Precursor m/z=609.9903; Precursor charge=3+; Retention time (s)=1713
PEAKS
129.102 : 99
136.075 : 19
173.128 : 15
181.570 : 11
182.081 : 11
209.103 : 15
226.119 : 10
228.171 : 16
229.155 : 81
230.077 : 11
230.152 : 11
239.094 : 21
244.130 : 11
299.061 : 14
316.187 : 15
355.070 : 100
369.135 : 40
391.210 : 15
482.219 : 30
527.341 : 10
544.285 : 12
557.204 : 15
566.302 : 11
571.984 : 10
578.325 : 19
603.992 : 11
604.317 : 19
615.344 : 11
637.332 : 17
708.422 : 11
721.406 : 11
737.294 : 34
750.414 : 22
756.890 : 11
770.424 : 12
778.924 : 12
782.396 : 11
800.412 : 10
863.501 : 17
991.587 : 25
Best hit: N(+0.98)GVDNNKNKGQLTKSPL [80%]
Labelled peaks: y2+ = 229.16; a3+ = 244.13; y3+ = 316.19; b4-H2O+ = 369.14; precursor-H2O+++ = 603.99; precursor-NH3+++ = 604.32; y13++ = 721.41; b14++ = 756.89; y14++ = 778.92; b15++ = 800.41

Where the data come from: The sample is from Homo sapiens. The peptides come from proteins digested with chymotrypsin. Acquired on Orbitrap Eclipse with HCD.